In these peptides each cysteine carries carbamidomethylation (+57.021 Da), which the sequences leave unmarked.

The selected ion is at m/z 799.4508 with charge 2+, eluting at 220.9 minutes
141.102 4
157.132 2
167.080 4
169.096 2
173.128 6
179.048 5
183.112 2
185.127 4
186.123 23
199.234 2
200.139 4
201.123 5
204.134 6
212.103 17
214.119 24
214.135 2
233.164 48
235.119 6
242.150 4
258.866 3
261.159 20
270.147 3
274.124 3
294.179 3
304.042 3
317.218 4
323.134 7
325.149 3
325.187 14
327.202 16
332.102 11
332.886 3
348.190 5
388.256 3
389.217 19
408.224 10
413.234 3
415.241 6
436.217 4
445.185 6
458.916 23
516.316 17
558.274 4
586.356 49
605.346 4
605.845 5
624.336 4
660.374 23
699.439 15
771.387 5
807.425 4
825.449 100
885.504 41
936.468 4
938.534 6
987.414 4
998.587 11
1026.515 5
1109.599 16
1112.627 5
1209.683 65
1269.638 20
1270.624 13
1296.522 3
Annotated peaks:
| m/z | ion |
|---|---|
| 204.134 | y2+ |
| 317.218 | y3+ |
| 388.256 | y4+ |
| 586.356 | y6+ |
| 699.439 | y7+ |
| 885.504 | y9+ |
| 998.587 | y10+ |
| 1112.627 | y11+ |
| 1209.683 | y12+ |
| 605.346 | y12++ |
| 261.159 | b2+ |
| 389.217 | b3+ |
| 1109.599 | b10+ |
| 186.123 | y2-H2O+ |
| 660.374 | y13-H2O++ |
| 233.164 | a2+ |
| 157.132 | AL-CO internal |
| 185.127 | AL internal |
| 212.103 | PN internal |
| 242.150 | IQ internal |
| 325.187 | PNI internal |
| 624.336 | PNIGEL internal |
| 605.845 | y12++ isotope |
Rank 1: FIQPNIGELPTALKG, near certain, 99%
Precursor error: -0.3 ppm; Share of listed intensity explained: 53%; Bond coverage: 11 of 14

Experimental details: Material from Homo sapiens was analysed. The sample: strain: U2OS; material: whole cell lysate; method: SILAC (light vs heavy arginine), Q Exactive Top10 DDA. Fragmentation method: HCD.